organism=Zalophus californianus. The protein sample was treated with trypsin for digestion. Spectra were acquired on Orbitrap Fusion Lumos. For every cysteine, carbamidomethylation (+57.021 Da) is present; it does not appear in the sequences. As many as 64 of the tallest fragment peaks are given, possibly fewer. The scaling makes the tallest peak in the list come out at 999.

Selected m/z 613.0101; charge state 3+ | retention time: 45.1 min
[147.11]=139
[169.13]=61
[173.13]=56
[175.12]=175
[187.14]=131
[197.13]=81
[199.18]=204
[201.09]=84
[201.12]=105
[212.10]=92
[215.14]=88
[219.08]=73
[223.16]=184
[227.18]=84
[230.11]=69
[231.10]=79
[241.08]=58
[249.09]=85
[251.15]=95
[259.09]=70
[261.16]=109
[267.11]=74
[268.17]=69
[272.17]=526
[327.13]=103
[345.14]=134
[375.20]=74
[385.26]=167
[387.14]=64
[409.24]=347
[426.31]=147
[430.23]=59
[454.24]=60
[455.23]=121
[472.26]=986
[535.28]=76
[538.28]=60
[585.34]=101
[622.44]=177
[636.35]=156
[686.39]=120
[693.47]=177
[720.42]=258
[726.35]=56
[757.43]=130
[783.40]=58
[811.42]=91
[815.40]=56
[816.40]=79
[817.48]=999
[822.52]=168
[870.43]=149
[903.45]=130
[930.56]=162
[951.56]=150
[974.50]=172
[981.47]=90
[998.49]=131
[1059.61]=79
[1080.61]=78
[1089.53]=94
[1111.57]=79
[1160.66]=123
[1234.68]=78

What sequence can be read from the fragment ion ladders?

Taking the precursor at m/z 613.0101 with its charge of 3+, we get a neutral mass of 1836.008 Da.

Take water plus a proton (19.018) as the start and read the y series from the C-terminus:
y1 147.11: +128.09 = K
y2 261.16: +114.05 = N
y3 375.20: +114.04 = N
y4 472.26: +97.06 = P
y5 585.34: +113.08 = L/I
y6 686.39: +101.05 = T
y7 757.43: +71.04 = A
Final y -> MH+: 1079.59 = unidentified residues

b series, reading in from the N-terminus, initial value a proton (1.007):
b? 426.31: +425.30 = unidentified residues
b? 622.44: +196.13 = tentatively P + V, order unknown
b? 693.47: +71.03 = A
b? 822.52: +129.05 = E
b? 951.56: +129.04 = E
b? 1080.61: +129.05 = E

From these steps alone: [425.30 Da][196.13 Da]AEEEATLPNNK. L is written for L/I.

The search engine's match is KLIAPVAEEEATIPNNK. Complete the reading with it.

425.30: KLIA, 425.300 by calculation
196.13: PV, 196.121 by calculation
Its calculated mass is 1835.999 Da, and the precursor gives 1836.008.

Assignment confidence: firm
What each peak is:
- 472.26: y_4
- 693.47: b_7
- 622.44: b_6
- 822.52: b_8
- 951.56: b_9
- 426.31: b_4
- 147.11: y_1
- 998.49: y_9-17
- 757.43: y_7
- 455.23: y_4-17
- 686.39: y_6
- 261.16: y_2
- 585.34: y_5
- 1080.61: b_10
- 1234.68: b_12-18
- 375.20: y_3
- 268.17: internal APV
- 169.13: b_3-18^2
- 454.24: y_4-18